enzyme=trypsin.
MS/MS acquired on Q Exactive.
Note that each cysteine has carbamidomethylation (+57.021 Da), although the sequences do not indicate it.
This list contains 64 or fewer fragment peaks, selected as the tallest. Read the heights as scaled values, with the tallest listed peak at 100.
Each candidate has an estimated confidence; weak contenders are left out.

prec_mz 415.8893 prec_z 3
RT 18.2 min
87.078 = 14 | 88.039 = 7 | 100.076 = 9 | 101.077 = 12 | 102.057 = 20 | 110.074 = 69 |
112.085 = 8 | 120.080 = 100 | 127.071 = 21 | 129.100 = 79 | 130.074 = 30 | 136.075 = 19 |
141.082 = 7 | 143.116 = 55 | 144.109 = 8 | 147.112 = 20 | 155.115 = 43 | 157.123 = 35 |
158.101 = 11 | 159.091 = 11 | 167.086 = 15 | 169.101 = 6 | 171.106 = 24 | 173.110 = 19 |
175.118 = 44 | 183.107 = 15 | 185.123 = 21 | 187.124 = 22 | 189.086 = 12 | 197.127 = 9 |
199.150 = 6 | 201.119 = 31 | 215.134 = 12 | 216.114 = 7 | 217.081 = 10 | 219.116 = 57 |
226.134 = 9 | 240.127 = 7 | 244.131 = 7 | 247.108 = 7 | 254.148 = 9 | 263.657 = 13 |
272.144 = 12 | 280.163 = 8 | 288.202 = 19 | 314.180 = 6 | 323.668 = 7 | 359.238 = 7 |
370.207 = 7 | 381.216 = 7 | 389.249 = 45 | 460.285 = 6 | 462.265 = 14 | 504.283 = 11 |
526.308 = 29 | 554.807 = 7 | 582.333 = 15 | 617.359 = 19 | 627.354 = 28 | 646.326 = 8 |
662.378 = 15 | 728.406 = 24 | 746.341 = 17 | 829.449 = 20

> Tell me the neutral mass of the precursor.
M = (m/z − 1.00728) × 3 = 1244.646 Da.

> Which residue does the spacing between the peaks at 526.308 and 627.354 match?
The match is threonine (T): gap 101.046, residue mass 101.048.

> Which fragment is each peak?
219.12 -> a2, 389.25 -> y3, 175.12 -> y1, 526.31 -> y4, 627.35 -> y5, 728.41 -> y6, 829.45 -> y7, 288.20 -> y2, 263.66 -> y4^2, 112.09 -> immonium R-NH3, 247.11 -> b2, 314.18 -> y5^2

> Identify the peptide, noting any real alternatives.
M[Oxidation]VGLTTTHTLR
Conf.: 0.99

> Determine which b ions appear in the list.
b2.